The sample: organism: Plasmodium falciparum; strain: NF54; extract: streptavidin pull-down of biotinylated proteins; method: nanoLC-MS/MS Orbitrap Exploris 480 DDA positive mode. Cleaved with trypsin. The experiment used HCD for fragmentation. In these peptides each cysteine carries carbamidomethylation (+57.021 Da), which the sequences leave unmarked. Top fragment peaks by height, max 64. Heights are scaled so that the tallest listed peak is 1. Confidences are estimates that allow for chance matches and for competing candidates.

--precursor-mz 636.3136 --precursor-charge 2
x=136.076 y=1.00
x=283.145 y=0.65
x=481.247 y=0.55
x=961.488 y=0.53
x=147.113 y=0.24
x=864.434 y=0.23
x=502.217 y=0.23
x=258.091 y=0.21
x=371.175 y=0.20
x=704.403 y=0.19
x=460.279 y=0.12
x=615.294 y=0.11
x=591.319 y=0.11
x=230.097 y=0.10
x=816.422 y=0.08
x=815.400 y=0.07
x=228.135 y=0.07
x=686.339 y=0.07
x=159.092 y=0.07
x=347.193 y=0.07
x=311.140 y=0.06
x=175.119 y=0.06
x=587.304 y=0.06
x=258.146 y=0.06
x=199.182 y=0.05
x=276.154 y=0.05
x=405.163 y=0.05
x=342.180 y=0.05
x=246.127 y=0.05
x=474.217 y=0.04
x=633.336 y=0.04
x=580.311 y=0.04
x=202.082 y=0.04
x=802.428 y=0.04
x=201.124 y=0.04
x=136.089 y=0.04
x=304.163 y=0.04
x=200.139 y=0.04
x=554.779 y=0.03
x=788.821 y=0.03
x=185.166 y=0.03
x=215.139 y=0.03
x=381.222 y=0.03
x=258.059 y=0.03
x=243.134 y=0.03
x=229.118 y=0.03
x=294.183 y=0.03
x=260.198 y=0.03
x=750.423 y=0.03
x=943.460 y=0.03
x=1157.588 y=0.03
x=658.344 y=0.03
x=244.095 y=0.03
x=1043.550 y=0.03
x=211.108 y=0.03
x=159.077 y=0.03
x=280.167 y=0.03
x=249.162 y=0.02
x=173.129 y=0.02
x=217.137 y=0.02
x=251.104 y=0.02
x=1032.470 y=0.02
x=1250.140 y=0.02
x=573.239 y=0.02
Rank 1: YFPCLMIAEK (0.99)
Molecular formula: C59H90N12O15S2
Monoisotopic mass: 1270.6090 Da
Precursor mass error: +2.9 ppm
Share of listed intensity explained: 74%
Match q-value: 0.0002
Order taken from the database: none
Fragment matches:
y1+ +K: 147.113
y2+ +E: 276.154
y3+ +A: 347.193
y4+ +I: 460.279
y5+ +M: 591.319
y6+ +L: 704.403
y7+ +C: 864.434
y8+ +P: 961.488
y8++: 481.247
y9++ +F: 554.779
b2+ +YF: 311.140
y2-H2O+: 258.146
a2+: 283.145
int. PC-CO: 230.097
int. PC: 258.091
int. PCL: 371.175
int. FPC: 405.163
int. PCLM: 502.217
int. PCLMIA: 686.339
immonium Y: 136.076